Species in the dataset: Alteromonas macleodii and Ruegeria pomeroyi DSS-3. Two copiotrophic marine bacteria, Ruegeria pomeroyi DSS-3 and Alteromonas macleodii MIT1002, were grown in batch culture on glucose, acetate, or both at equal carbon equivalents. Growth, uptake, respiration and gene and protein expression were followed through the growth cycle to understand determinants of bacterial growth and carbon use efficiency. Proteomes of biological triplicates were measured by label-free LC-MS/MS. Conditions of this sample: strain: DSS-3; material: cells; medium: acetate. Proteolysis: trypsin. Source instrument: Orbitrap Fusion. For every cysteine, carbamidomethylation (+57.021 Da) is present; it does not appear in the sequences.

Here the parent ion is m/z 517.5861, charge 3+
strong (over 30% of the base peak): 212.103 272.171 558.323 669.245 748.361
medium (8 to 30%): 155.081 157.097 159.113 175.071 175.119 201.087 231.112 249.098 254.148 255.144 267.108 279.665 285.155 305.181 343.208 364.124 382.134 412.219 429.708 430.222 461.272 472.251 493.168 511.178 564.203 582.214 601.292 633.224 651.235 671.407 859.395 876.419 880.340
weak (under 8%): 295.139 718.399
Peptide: EHDEASPNLPGVSAK (99%)
PTMs: none
Molecular formula: C65H103N19O25
Calculated mass: 1549.7372 Da
Error: -0.5 ppm
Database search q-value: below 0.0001
Order taken from the database: E1-H2, P7-N8, G11-V12, S13-K15
Identified fragments: int PG at 155.081, int GV at 157.097, int EA at 201.087, int PN at 212.103, b2-H2O at 249.098, int PGV at 254.148, b2 at 267.108, y6(2+) at 279.665, y3 at 305.181, b3-H2O at 364.124, b3 at 382.134, int SPNL at 412.219, y5 at 461.272, b4-H2O at 493.168, b4 at 511.178, y6 at 558.323, b5-H2O at 564.203, b5 at 582.214, b6-H2O at 651.235, b6 at 669.245, y7 at 671.407, b8 at 880.340